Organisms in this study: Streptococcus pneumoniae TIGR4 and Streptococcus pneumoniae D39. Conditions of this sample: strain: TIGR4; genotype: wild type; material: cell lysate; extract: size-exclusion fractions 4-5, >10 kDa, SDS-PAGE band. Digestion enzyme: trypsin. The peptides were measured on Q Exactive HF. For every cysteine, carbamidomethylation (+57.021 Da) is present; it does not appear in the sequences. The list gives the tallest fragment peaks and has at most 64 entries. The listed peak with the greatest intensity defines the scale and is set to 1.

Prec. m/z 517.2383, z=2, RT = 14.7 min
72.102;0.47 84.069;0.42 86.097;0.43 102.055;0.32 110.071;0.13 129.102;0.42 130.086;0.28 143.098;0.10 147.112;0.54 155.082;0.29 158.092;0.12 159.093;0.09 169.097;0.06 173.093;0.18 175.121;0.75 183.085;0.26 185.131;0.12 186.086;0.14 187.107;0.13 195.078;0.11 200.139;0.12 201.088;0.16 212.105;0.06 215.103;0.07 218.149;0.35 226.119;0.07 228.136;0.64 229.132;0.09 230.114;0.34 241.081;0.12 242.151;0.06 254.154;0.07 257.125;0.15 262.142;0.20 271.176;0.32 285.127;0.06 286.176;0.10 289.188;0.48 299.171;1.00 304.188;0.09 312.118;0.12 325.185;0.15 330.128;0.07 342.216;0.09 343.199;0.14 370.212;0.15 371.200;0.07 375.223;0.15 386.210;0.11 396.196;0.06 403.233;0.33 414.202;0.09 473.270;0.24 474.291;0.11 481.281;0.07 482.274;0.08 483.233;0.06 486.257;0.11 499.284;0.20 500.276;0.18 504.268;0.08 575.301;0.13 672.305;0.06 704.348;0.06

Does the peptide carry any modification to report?
No, none.

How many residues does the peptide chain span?
Residue count: 9.

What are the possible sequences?
1. EAEEAELDK | 0.99

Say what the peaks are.
y1 +K: 147.11
y2 +D: 262.14
y3 +L: 375.22
y4 +E: 504.27
y5 +A: 575.30
y6 +E: 704.35
b2 +EA: 201.09
b3 +E: 330.13
y1-18: 129.10
y1-17: 130.09
y4-18: 486.26
b3-18: 312.12
a1: 102.06
a2: 173.09
immonium L/I: 86.10